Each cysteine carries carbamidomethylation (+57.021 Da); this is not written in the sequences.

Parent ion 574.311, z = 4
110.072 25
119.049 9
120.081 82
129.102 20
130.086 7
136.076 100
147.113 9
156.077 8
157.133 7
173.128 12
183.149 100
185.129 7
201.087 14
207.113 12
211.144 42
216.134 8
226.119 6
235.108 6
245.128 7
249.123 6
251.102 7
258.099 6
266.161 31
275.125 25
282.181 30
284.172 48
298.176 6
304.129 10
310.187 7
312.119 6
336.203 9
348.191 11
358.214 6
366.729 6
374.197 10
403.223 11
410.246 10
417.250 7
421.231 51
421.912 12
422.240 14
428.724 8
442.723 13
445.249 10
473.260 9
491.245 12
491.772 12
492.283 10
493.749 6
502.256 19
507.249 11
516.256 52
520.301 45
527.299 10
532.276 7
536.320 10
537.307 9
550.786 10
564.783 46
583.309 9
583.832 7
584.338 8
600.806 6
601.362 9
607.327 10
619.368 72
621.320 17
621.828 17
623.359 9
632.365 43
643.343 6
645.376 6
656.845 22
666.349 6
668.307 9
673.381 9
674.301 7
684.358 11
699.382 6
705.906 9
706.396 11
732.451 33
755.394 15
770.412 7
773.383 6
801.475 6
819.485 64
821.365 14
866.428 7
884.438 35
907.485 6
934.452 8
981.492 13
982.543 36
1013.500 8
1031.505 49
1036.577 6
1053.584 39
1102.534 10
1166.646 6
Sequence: PLSKEEAEFPIAYSIVVHHK
ID confidence: very high
Mods: none | Chemical formula: C107H164N26O30 | Share of listed intensity explained: 81% | Bonds covered: 16 of 19 | Source protein: Beta-1,3-galactosyl-O-glycosyl-glycoprotein beta-1,6-N-acetylglucosaminyltransferase (GCNT1, Q02742) | Observed mass: 2293.215 Da | Stretches of unproven order: P1-L2, K4-E6
Assignments: imm H (110.072); imm F (120.081); y(1)-18 (129.102); y(1)-17 (130.086); imm Y (136.076); y(1) (147.113); internal-IA-28 (157.133); a(2) (183.149); internal-IA (185.129); internal-EA (201.087); internal-AY-28 (207.113); b(2) (211.144); internal-SK (216.134); internal-AY (235.108); internal-FP (245.128); internal-YS (251.102); y(2)-18 (266.161); internal-HH (275.125); internal-PIA (282.181); y(2) (284.172); b(3) (298.176); y(5)^2+ (310.187); internal-VVH (336.203); internal-IAY (348.191); y(6)-17^2+ (358.214); y(6)^2+ (366.729); y(3)-18 (403.223); y(7)^2+ (410.246); y(3) (421.231); y(11)^3+ (421.912); b(8)^2+ (442.723); internal-PIAY (445.249); internal-VVHH (473.260); y(8)^2+ (491.772); b(9)-18^2+ (507.249); b(9)^2+ (516.256); y(4) (520.301); y(9)^2+ (527.299); internal-PIAYS (532.276); b(5)-18 (537.307); b(10)^2+ (564.783); y(10)^2+ (583.832); y(10)^2+ iso1 (584.338); y(5) (619.368); b(11)^2+ (621.320); y(11)-18^2+ (623.359); y(11)^2+ (632.365); b(12)^2+ (656.845); y(17)^3+ (666.349); b(6) (684.358); y(12)^2+ (705.906); y(6) (732.451); b(7) (755.394); y(13)^2+ (770.412); b(14)-17^2+ (773.383); y(7)-18 (801.475); y(7) (819.485); b(8)-18 (866.428); b(8) (884.438); y(8) (982.543); b(9)-18 (1013.500); b(9) (1031.505); y(9) (1053.584)

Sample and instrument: organism=Homo sapiens. Fragmentation technique: HCD.